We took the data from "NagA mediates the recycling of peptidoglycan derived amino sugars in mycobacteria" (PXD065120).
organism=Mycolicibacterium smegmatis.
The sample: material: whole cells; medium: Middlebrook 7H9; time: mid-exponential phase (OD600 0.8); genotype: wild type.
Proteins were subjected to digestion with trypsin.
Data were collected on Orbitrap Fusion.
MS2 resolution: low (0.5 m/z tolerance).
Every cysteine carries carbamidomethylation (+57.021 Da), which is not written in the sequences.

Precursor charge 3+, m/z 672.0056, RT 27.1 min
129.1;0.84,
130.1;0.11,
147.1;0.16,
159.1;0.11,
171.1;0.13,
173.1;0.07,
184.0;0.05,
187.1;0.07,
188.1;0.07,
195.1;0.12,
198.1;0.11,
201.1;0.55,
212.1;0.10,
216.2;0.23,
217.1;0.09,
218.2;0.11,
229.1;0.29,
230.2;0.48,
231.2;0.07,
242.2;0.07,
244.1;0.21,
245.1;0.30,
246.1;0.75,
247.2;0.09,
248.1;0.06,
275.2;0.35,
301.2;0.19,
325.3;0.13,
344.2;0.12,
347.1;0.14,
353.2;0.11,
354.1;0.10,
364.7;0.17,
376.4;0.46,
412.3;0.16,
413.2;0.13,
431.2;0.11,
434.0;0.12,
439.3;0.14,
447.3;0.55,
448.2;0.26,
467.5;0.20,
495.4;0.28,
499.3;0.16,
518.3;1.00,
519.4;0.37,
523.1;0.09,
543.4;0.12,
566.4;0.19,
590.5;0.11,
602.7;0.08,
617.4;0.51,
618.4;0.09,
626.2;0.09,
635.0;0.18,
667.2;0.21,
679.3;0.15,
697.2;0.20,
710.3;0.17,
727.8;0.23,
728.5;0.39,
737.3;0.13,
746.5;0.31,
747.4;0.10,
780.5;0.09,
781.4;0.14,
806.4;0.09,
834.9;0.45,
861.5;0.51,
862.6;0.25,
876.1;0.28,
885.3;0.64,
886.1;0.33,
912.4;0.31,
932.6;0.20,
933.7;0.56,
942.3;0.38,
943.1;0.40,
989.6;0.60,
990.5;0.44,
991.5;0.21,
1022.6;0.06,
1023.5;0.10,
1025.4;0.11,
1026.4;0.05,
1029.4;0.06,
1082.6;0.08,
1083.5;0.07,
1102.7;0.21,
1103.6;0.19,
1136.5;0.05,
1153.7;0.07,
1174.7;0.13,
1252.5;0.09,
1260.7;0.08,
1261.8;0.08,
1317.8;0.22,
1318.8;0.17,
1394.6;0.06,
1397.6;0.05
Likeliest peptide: MNTGGVHGSALGADEVAATKK (prob. 0.99)
Mods: none; Mass error: +0.0 ppm; Intensity explained: 58%; Bond coverage: 17 of 20; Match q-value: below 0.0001; Protein's organism: Mycolicibacterium smegmatis; Neutral mass: 2012.995 Da
Marked peaks: y1 (147.1), y2 (275.2), y3 (376.4), y4 (447.3), y5 (518.3), y6 (617.4), y7 (746.5), y8 (861.5), y9 (932.6), y10 (989.6), y10^2+ (495.4), y11 (1102.7), y13 (1260.7), y14 (1317.8), y15^2+ (727.8), y18^2+ (834.9), y19^2+ (885.3), y19^3+ (590.5), y20^2+ (942.3), b2 (246.1), b3 (347.1), b7 (697.2), b10 (912.4), b11 (1025.4), b12 (1082.6), b13 (1153.7), b14^2+ (635.0), b15 (1397.6), y1-18 (129.1), y19-18^2+ (876.1), b2-17 (229.1), b7-18 (679.3), b8-17 (737.3), b13-17 (1136.5), a2 (218.2), y5 M+1 (519.4), y6 M+1 (618.4), y7 M+1 (747.4), y8 M+1 (862.6), y10 M+1 (990.5), b11 M+1 (1026.4), b12 M+1 (1083.5), y14 M+1 (1318.8)